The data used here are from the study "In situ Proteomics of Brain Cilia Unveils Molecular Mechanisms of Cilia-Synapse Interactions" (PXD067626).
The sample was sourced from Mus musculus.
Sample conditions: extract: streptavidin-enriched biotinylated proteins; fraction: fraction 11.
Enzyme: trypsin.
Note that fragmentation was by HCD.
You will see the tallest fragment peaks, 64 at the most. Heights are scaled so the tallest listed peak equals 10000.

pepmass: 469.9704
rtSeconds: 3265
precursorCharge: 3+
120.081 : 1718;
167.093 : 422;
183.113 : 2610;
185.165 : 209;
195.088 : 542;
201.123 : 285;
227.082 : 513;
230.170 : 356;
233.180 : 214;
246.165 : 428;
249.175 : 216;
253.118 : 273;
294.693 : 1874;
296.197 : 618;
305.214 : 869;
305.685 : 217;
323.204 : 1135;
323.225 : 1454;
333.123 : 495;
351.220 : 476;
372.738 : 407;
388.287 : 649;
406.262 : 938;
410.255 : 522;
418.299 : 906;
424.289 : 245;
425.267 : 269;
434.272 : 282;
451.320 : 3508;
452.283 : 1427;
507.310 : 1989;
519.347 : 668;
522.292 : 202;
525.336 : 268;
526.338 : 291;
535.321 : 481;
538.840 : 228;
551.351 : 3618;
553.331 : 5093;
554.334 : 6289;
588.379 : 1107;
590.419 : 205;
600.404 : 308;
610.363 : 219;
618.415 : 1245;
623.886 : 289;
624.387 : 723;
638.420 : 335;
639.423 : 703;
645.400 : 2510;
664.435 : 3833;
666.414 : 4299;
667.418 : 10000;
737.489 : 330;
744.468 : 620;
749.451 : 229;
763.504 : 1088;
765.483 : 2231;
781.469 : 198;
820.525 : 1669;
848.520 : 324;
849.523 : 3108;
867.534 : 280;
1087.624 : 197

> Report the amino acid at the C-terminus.
It is lysine (K).

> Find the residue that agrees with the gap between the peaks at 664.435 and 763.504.
Gap: 99.069 | Match: valine (V) | Residue mass: 99.068

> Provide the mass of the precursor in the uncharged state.
1406.889 Da, which is the difference m/z − 1.00728 multiplied by 3.

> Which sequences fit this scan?
- (+304.21)-FVLVGHK(+304.21) (prob. 0.99)

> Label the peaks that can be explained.
y1+ 451.320
y2+ 588.379
y2++ 294.693
y3+ 645.400
y3++ 323.204
y4+ 744.468
y4++ 372.738
b1+ 452.283
b2+ 551.351
b3+ 664.435
b4+ 763.504
b5+ 820.525
a1+ 424.289
immonium F 120.081
whole tag 305.214

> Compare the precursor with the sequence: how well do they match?
Expected m/z 469.9704; deviation -0.1 ppm.